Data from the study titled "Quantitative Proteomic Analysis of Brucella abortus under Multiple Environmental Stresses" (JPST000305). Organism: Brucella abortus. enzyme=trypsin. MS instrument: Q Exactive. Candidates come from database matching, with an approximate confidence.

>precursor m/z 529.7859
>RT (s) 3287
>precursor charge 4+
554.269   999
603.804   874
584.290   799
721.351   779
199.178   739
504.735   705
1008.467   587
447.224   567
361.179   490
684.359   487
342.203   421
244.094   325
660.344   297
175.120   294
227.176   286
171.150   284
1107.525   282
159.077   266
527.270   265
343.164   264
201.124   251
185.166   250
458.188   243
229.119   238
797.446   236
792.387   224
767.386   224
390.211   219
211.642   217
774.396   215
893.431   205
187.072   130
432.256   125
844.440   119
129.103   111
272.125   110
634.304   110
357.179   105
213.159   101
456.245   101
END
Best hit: LIDAGVDLLVVDTAHGHSQR - confident
Modified residues: none
Elemental formula: C91H150N28O30
Error: +3.4 ppm
Intensity explained: 89%
Cleavages seen: 15 of 19
Protein: Inosine-5'-monophosphate dehydrogenase (guaB, Q577G1)
Organism: Brucella abortus
Measured neutral mass: 2115.114 Da
Order not shown by the fragments: A4-V6, S18-Q19
Explained peaks: y10^2+ (554.27) | y11^2+ (603.80) | y5 (584.29) | y6 (721.35) | a2 (199.18) | y9^2+ (504.74) | y9 (1008.47) | y8^2+ (447.22) | y6^2+ (361.18) | b7 (684.36) | b3 (342.20) | int DAG (244.09) | y12^2+ (660.34) | y1 (175.12) | b2 (227.18) | y10 (1107.53) | int DA-CO (159.08) | y4 (527.27) | int DAGV (343.16) | int ID-CO (201.12) | int LV-CO (185.17) | int ID (229.12) | b8 (797.45) | y7 (792.39) | y3 (390.21) | y14^2+ (774.40) | y8 (893.43) | int DA (187.07) | int GVD (272.13) | int IDAG (357.18) | int LV (213.16)